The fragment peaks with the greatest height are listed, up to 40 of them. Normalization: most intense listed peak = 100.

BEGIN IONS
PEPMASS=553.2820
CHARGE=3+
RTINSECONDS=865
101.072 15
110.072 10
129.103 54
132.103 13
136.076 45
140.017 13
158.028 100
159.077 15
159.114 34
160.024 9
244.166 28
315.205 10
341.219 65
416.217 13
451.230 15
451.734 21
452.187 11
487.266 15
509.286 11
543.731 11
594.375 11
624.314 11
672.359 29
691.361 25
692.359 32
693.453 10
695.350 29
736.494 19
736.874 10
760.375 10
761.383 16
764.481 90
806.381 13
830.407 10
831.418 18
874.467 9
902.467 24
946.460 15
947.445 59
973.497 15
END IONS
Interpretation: SVKIEDYQAN[+0.9840]GHAPK
ID confidence: highly likely, 90%
Also possible: -
Modified residues: deamidation on N10
Matched intensity: 31%
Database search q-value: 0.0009
Protein: 3-octaprenyl-4-hydroxybenzoate carboxy-lyase (C3Y92_05150, A0A4P6HHQ7)
Location: 443-457
Marked peaks: Q immonium at 101.072, H immonium at 110.072, y1-H2O at 129.103, Y immonium at 136.076, a2 at 159.114, y2 at 244.166, b3 at 315.205, y5 at 509.286, y6 at 624.314, b6 at 672.359, y7 at 695.350, y8-NH3 at 806.381, b8-NH3 at 946.460

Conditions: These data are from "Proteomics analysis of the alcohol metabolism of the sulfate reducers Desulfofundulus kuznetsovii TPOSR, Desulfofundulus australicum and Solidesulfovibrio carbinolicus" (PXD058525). Conditions of this sample: material: cells; genotype: wild type; treatment: electron donor: methanol; dose: 20 mM; medium: sulfate basal medium with cobalt and vitamin B12; time: mid-exponential phase. Protease: trypsin. MS instrument: Orbitrap Exploris 480 | fragmentation: HCD.